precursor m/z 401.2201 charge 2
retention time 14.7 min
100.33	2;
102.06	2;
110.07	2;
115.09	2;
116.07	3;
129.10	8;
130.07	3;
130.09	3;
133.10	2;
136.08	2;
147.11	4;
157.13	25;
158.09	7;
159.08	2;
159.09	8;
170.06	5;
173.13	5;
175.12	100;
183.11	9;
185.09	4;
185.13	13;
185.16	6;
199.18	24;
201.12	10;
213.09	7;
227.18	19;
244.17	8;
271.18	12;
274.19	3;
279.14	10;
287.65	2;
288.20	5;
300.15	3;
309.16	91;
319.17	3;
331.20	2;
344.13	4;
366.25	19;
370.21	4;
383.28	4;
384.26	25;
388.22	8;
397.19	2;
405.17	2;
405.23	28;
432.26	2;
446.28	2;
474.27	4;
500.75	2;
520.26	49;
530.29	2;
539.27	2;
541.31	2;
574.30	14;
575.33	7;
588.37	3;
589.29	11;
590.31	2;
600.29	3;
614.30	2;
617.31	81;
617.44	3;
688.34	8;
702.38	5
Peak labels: [(175.12, "y1"), (274.19, "y2"), (405.23, "y3"), (520.26, "y4"), (617.31, "y5"), (309.16, "y5++"), (688.34, "y6"), (185.13, "b2"), (158.09, "y1-NH3"), (600.29, "y5-NH3"), (300.15, "y5-H2O++"), (157.13, "a2"), (185.09, "int(PD-CO)"), (213.09, "int(PD)"), (344.13, "int(PDM)")]
Likeliest peptide: LAPDMVR
Reliability: 0.99
Elemental formula: C34H60N10O10S; Precursor mass error: +5.2 ppm; Matched intensity: 60%; Cleavages seen: 6 of 6; From protein: Nucleotide-binding protein DVU_1631 (DVU_1631, Q72BK4); Protein positions: 51-57; Precursor neutral mass: 800.426 Da

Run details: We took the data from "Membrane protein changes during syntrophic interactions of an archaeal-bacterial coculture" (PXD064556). The study covers Nitratidesulfovibrio vulgaris str. Hildenborough and Methanococcus maripaludis S2. Sample conditions: material: whole cells; medium: CCMA medium, anaerobic, 37 °C; time: stationary phase. The protease here was trypsin. Instrument: Orbitrap Exploris 480; fragmentation: HCD.